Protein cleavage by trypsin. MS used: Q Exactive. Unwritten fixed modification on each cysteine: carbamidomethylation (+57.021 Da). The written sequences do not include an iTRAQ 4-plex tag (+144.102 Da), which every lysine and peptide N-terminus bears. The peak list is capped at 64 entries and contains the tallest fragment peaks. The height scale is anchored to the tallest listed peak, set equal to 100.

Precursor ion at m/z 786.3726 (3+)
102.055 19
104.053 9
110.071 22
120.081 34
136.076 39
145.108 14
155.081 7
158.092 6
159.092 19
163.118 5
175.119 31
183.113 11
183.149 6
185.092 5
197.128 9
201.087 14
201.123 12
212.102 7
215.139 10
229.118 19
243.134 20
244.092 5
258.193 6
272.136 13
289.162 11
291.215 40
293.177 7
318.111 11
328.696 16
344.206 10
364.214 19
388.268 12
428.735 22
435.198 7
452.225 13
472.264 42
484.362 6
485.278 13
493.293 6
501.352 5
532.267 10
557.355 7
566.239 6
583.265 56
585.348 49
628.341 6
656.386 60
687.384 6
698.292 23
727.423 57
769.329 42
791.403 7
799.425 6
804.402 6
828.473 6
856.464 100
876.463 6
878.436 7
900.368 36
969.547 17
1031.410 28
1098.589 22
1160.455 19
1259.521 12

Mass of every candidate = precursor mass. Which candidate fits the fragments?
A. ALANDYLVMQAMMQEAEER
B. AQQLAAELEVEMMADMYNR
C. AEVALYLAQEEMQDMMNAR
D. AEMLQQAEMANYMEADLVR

AQQLAAELEVEMMADMYNR, listed as B. b and y ions matched in the spectrum: 1 for A, 18 for B, 1 for C and 1 for D.

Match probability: 0.99
Fragment assignments:
y1	175.12
y2	289.16
y3	452.23
y4	583.27
y5	698.29
y6	769.33
y7	900.37
y8	1031.41
y9	1160.46
y10	1259.52
b2	344.21
b3	472.26
b4	585.35
b5	656.39
b6	727.42
b7	856.46
b8	969.55
b9	1098.59
y1-NH3	158.09
y2-NH3	272.14
y3-NH3	435.20
y4-NH3	566.24
a4	557.36
a7	828.47
int(AE)	201.09
int(EV-CO)	201.12
int(EL-CO)	215.14
int(EV)	229.12
int(EL)	243.13
int(MAD)	318.11
immonium E	102.06
immonium M	104.05
immonium Y	136.08
whole tag	145.11